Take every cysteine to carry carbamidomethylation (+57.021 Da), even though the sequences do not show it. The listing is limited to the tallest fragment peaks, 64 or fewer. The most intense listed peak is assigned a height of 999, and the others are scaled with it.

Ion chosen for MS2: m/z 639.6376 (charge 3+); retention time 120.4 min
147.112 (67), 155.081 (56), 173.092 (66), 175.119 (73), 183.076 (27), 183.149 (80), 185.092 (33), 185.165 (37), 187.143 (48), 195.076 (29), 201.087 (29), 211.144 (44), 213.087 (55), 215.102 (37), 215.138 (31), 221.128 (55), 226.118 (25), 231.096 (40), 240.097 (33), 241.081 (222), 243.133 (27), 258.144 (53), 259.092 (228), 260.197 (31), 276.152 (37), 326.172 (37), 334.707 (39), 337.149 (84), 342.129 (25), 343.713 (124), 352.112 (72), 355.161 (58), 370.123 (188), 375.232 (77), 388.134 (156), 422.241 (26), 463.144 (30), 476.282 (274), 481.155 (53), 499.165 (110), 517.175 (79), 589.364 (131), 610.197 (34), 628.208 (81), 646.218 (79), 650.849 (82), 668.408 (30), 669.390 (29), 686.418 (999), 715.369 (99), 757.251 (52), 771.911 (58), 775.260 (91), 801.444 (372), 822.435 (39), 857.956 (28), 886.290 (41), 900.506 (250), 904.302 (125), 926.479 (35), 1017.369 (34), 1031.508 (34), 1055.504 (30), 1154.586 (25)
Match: EEEEEEELVDPLTTVR
Assignment confidence: 99%
Other candidates: none in contention
Modifications: none
Elemental formula: C80H129N19O35
Precursor mass error: +0.6 ppm
Explained intensity: 76%
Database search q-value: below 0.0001
Observed mass: 1915.891 Da
Order not fixed by the main ion series: T14-V15
Fragment matches: y1 = 175.119, internal PL-CO = 183.149, internal DP-CO = 185.092, internal LT-CO = 187.143, internal PL = 211.144, internal DP = 213.087, internal VD = 215.102, internal LT = 215.138, a2 = 231.096, b2-H2O = 241.081, internal EL = 243.133, b2 = 259.092, internal DPL = 326.172, y6-H2O²⁺ = 334.707, y6²⁺ = 343.713, b3-H2O = 370.123, y3 = 375.232, b3 = 388.134, y4 = 476.282, b4-H2O = 499.165, b4 = 517.175, y5 = 589.364, b5-H2O = 628.208, b5 = 646.218, y6-H2O = 668.408, y6-NH3 = 669.390, y6 = 686.418, b6-H2O = 757.251, b6 = 775.260, y7 = 801.444, b7-H2O = 886.290, y8 = 900.506, b7 = 904.302

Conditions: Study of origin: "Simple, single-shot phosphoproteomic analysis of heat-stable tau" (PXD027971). The study's record names Macaca mulatta and Rattus norvegicus. Sample conditions: material: dorsolateral prefrontal cortex; time: 25.3 years of age; age group: aged; extract: heat-stable fraction, total lysate (unenriched). Protein digestion was performed with trypsin. Tandem mass spectra were obtained on Q Exactive.